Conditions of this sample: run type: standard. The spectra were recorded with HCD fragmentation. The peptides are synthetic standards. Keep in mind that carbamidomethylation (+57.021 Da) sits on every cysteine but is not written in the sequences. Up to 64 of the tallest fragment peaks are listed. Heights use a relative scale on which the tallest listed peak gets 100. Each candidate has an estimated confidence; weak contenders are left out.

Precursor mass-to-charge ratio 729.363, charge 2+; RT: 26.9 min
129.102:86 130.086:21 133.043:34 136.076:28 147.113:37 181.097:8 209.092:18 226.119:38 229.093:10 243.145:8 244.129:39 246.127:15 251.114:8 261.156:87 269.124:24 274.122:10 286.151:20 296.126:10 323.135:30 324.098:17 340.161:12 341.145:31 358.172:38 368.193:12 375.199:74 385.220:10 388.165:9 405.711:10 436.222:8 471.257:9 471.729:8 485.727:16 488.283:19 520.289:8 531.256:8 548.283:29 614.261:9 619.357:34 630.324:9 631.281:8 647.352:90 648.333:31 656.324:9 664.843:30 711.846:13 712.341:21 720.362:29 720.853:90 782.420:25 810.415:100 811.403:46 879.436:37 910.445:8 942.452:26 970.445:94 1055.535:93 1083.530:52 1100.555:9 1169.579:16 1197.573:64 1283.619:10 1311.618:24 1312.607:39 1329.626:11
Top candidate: ERVYVYCINNK
Posterior probability: 0.99
Not ruled out: nothing close
Explained intensity: 78% | Cleavages seen: 10 of 10 | Measured neutral mass: 1456.711 Da | Order not fixed by the main ion series: none
Matched peaks: 810.415 (b6), 970.445 (b7), 1055.535 (a8), 720.853 (precursor-NH3^2+), 647.352 (b5), 261.156 (y2), 129.102 (y1-H2O), 375.199 (y3), 1197.573 (b9), 1083.530 (b8), 244.129 (y2-NH3), 358.172 (y3-NH3), 147.113 (y1), 133.043 (Imm-C(cam)), 619.357 (a5), 664.843 (y10^2+), 548.283 (b4), 720.362 (precursor-H2O^2+), 136.076 (Imm-Y), 942.452 (a7), 782.420 (a6), 269.124 (b2-NH3), 1311.618 (b10), 130.086 (y1-NH3), 286.151 (b2), 488.283 (y4), 1169.579 (a9), 485.727 (b7^2+), 246.127 (internal CI-CO), 368.193 (b3-NH3), 229.093 (internal NN), 405.711 (b6^2+), 274.122 (internal CI), 385.220 (b3), 1283.619 (a10), 388.165 (internal CIN), 471.257 (y4-NH3), 630.324 (b5-NH3), 243.145 (y2-H2O), 531.256 (b4-NH3), 631.281 (y5-NH3), 910.445 (y7), 520.289 (a4)